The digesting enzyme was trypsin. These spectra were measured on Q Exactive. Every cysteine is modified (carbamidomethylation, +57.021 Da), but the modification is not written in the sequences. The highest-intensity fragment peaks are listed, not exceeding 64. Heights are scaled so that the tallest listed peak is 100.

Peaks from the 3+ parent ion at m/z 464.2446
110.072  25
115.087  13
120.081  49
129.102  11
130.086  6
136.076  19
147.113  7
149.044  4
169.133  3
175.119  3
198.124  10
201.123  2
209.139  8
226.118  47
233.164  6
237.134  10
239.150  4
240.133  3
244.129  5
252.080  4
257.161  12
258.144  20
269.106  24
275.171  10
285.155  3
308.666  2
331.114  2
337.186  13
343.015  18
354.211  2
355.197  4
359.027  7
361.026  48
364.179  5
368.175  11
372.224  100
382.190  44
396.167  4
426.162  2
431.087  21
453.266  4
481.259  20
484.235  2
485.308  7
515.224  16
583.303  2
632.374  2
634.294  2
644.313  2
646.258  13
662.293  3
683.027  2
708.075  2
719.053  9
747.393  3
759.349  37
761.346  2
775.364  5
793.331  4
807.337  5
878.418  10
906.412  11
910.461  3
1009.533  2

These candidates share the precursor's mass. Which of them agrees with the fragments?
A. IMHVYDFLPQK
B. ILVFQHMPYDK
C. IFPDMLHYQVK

IMHVYDFLPQK, candidate A. Per candidate, the matched b and y ions number 11 for A, 1 for B and 1 for C.

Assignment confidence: high
Fragment matches:
m/z 372.224: y3
m/z 120.081: immonium F
m/z 226.118: internal PQ
m/z 382.190: b3
m/z 759.349: b6
m/z 110.072: immonium H
m/z 269.106: internal MH
m/z 258.144: y2-NH3
m/z 481.259: b4
m/z 136.076: immonium Y
m/z 515.224: internal HVYD
m/z 337.186: y8(3+)
m/z 257.161: y2-H2O
m/z 368.175: internal MHV
m/z 906.412: b7
m/z 129.102: y1-H2O
m/z 237.134: internal HV
m/z 275.171: y2
m/z 198.124: internal PQ-CO
m/z 878.418: a7
m/z 209.139: internal HV-CO
m/z 147.113: y1
m/z 485.308: y4
m/z 130.086: y1-NH3
m/z 364.179: b3-H2O
m/z 453.266: a4
m/z 355.197: y3-NH3
m/z 910.461: y7
m/z 426.162: internal YDF
m/z 354.211: y3-H2O
m/z 632.374: y5
m/z 1009.533: y8